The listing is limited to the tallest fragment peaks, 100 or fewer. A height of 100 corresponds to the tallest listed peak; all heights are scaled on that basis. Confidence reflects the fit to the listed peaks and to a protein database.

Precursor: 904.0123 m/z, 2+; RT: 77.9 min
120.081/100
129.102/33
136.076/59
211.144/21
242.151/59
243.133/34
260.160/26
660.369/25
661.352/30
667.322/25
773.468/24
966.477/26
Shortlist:
1. LPPGPTPLPFVGNFLQL (prob. 90%)
Elemental formula: C89H135N19O21
Monoisotopic mass: 1806.0080 Da
Precursor error: +1.1 ppm
Explained intensity: 62%
Cleavages seen: 4 of 16
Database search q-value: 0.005
Source protein: Cytochrome P450 2A4 (Cyp2a4, P15392)
Protein's organism: Mus musculus
Termini: one end was not made by the enzyme
Fragment assignments:
  260.160 y2 +QL
  211.144 b2 +LP
  660.369 b7
  773.468 b8 +L
  242.151 y2-H2O
  243.133 y2-NH3
  120.081 imm F

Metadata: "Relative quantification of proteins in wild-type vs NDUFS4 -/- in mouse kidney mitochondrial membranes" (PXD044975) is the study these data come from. The sample analysed here came from Mus musculus. Sample details: material: kidney mitochondrial membranes; genotype: wild type; health: healthy; time: age 4-5 weeks. The protease here was trypsin. Acquisition details: instrument Q Exactive HF, fragmentation HCD.